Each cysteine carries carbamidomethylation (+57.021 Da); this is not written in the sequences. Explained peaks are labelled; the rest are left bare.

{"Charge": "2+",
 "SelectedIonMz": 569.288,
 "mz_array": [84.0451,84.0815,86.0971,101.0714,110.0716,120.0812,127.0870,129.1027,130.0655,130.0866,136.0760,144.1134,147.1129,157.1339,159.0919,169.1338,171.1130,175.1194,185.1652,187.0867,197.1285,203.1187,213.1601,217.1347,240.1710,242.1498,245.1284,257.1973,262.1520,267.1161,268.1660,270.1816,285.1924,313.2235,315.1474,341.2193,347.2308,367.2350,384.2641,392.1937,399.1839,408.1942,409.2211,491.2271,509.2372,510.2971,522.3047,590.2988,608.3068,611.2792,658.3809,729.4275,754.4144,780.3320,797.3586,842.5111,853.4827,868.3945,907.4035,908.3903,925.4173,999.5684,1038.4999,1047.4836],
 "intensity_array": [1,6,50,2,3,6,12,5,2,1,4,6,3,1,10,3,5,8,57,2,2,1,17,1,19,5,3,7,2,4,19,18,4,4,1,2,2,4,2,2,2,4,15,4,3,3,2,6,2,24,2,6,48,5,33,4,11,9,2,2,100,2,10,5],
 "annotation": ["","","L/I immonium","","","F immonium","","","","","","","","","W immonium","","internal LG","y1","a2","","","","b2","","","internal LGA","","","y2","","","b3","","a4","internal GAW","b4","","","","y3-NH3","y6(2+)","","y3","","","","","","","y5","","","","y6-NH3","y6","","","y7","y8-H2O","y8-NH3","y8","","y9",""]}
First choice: VLGAWSDFSR
Estimated confidence: 0.99
PTMs: none
Elemental formula: C52H76N14O15
Matched intensity: 63%
Bond coverage: 8 of 9
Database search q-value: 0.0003
Residues whose order the peaks leave open: S6-D7

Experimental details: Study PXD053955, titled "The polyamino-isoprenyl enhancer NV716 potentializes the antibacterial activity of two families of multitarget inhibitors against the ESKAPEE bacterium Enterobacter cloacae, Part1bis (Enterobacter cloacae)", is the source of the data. Sample: Enterobacter cloacae. Digestion was done with trypsin. MS instrument: Q Exactive Plus. Where isotope peaks gave a fragment's charge, it was converted to its singly charged m/z.